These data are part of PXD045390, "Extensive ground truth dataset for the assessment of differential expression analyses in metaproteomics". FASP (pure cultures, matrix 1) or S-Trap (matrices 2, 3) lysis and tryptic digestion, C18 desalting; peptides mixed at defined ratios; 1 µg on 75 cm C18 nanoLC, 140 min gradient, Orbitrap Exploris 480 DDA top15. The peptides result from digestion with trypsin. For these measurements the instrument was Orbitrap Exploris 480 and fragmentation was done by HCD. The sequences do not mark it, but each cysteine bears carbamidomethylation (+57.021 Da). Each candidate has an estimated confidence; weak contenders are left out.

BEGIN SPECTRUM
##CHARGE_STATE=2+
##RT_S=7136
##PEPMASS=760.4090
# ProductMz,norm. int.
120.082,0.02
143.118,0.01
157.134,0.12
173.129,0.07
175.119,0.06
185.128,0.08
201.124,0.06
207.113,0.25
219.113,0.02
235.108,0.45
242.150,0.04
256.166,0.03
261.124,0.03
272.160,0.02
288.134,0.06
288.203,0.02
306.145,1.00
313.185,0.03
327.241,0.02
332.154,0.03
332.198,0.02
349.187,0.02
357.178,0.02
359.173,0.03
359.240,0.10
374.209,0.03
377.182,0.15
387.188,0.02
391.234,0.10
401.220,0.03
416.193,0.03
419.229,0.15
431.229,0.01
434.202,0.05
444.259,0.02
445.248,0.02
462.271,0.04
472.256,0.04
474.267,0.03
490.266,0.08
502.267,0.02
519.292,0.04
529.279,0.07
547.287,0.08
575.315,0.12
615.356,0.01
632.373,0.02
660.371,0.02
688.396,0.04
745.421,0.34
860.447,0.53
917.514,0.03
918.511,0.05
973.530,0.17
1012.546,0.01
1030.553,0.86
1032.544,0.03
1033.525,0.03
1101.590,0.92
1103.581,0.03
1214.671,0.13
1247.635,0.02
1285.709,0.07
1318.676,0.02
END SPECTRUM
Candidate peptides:
1. SFAIAGIDGITDALR (confidence 0.99)
Modified residues: none | Chemical formula: C67H110N18O22 | Calculated mass: 1518.8042 Da | Error: -0.5 ppm | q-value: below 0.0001 | Measured neutral mass: 1518.803 Da | Order taken from the database: S1-F2
Fragment ions: 175.119 [y1 +R], 288.203 [y2 +L], 359.240 [y3 +A], 474.267 [y4 +D], 575.315 [y5 +T], 688.396 [y6 +I], 745.421 [y7 +G], 860.447 [y8 +D], 973.530 [y9 +I], 1030.553 [y10 +G], 1101.590 [y11 +A], 1214.671 [y12 +I], 1285.709 [y13 +A], 235.108 [b2 +SF], 306.145 [b3 +A], 419.229 [b4 +I], 490.266 [b5 +A], 547.287 [b6 +G], 660.371 [b7 +I], 1012.546 [y10-H2O], 288.134 [b3-H2O], 401.220 [b4-H2O], 472.256 [b5-H2O], 529.279 [b6-H2O], 207.113 [a2], 391.234 [a4], 462.271 [a5], 519.292 [a6], 632.373 [a7], 157.134 [int. AI-CO], 185.128 [int. AI], 219.113 [int. FA], 242.150 [int. IAG], 256.166 [int. AIA], 272.160 [int. GIT], 313.185 [int. AIAG], 332.198 [int. FAI], 357.178 [int. AGID], 387.188 [int. DGIT], 120.082 [immonium F]